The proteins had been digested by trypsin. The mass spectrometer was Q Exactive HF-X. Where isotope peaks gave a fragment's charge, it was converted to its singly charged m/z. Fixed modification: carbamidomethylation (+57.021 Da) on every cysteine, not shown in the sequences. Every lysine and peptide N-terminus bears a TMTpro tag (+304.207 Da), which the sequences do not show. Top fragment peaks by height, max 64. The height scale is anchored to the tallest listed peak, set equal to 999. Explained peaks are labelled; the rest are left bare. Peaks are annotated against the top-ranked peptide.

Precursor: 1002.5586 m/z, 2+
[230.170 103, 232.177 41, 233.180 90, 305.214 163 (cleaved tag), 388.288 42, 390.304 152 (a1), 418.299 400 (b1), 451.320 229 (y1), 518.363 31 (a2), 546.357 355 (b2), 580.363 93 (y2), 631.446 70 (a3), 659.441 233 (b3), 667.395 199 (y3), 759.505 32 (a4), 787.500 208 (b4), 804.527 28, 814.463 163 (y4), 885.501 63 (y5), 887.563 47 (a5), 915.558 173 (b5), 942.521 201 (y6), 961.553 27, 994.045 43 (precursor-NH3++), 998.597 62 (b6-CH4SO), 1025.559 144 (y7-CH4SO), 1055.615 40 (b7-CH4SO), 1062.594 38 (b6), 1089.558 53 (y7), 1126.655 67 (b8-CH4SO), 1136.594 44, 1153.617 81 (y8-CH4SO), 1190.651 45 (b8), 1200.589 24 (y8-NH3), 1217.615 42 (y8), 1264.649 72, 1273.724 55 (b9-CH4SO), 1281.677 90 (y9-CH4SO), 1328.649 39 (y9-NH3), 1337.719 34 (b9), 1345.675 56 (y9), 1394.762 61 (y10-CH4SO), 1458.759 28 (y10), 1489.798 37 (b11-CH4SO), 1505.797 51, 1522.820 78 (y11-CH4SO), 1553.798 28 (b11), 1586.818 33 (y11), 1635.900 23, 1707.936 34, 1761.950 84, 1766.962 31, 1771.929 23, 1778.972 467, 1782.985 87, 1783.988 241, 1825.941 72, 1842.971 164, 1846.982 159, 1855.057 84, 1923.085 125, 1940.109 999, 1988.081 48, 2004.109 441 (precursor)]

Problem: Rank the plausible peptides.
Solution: IQIQQM[Oxidation]GAFSEK
Conf.: 0.99

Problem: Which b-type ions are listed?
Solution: b1, b2, b3, b4, b5, b6, b8, b9 and b11.